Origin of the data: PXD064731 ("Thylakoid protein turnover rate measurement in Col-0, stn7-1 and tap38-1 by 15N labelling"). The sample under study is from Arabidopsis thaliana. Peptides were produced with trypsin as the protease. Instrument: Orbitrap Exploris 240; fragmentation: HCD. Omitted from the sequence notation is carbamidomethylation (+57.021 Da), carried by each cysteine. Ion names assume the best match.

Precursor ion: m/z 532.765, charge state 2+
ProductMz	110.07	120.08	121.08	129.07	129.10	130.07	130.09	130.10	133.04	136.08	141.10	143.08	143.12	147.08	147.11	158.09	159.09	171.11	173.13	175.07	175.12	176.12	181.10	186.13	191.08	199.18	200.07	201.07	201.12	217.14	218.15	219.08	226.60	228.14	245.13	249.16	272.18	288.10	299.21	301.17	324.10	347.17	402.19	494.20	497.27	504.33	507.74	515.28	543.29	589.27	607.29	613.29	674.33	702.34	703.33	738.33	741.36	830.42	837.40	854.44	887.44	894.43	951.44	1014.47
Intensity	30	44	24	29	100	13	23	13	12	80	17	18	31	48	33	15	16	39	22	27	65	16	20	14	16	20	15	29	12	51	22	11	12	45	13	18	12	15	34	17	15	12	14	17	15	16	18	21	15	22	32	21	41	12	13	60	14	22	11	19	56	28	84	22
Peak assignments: 951.44 -> y9 | 175.12 -> y1 | 738.33 -> y6 | 887.44 -> y9-CH4SO | 228.14 -> b3 | 674.33 -> y6-CH4SO | 171.11 -> b2 | 607.29 -> y5 | 143.12 -> a2 | 830.42 -> y8-CH4SO | 494.20 -> y4 | 158.09 -> y1-NH3 | 543.29 -> y5-CH4SO | 347.17 -> y3 | 837.40 -> y7
First choice: IGGVMIM[Oxidation]GDR
P(correct): 0.99
Modified residues: oxidation on M7
Chemical formula: C43H77N13O14S2
Explained intensity: 32%
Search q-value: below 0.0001
Precursor neutral mass: 1063.515 Da